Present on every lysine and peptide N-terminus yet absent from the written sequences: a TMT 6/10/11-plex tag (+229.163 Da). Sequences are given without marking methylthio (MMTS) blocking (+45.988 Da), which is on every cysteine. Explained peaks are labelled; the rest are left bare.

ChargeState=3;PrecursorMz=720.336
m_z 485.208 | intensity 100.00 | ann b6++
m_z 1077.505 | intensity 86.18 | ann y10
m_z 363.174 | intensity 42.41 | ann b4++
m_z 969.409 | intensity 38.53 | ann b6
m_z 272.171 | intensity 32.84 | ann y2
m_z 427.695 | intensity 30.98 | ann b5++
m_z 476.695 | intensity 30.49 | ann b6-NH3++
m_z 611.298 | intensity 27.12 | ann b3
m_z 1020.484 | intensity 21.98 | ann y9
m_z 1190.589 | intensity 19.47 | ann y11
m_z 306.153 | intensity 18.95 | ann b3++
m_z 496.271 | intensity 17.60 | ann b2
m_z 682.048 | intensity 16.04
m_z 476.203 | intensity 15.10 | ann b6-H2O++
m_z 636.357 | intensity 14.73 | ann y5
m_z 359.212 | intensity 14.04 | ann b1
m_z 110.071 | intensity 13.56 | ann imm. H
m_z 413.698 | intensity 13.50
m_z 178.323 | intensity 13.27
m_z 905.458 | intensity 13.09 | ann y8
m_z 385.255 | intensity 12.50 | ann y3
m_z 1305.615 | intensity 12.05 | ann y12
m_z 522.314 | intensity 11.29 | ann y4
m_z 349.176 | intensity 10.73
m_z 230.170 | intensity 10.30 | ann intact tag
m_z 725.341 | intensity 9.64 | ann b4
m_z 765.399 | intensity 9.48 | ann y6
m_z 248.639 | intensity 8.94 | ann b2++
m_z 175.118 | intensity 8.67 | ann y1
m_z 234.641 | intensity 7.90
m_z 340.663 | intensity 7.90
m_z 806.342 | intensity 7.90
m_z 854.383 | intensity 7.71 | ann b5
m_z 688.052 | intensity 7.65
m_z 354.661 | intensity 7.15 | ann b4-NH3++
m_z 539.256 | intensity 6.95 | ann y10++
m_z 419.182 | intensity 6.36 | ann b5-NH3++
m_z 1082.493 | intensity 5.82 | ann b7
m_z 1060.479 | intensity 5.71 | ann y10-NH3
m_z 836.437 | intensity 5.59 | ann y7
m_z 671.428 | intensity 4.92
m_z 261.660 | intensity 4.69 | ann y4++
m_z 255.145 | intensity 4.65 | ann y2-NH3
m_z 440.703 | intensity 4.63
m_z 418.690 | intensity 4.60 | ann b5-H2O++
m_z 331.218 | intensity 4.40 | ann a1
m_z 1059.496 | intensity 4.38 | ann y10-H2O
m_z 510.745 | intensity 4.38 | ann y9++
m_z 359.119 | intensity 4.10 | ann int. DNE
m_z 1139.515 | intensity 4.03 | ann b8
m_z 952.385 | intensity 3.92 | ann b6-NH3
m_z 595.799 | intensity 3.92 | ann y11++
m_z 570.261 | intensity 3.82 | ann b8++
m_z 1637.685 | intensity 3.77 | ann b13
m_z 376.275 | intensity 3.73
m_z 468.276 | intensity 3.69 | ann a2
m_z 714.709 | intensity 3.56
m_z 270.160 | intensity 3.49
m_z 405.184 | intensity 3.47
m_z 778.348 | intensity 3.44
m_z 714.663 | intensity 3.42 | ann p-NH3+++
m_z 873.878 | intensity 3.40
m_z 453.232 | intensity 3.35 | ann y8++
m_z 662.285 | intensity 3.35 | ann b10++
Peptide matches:
#1 EHDNEDLGDS[-18.0106]AENHLPR (confidence 0.90)
Molecular formula: C86[13C]4H136N27[15N]O34; Calculated mass: 2157.9878 Da; Intensity explained: 86%; Bonds covered: 16 of 16; From protein: Histidine-rich calcium-binding protein (Hrc, Q9WVE4); Precursor neutral mass: 2157.986 Da; Residues the ladder does not order: none

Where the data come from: Organism(s): Mus musculus. Sample conditions: strain: C57BL/6J; material: quadriceps muscle; extract: TiO2 phosphopeptide enrichment (acetyl-lysine flow-through); sex: female; mixed groups: young, aged, aged + Corylin, pooled reference. Proteolytic enzyme: trypsin. Acquisition was done on Orbitrap Fusion Lumos.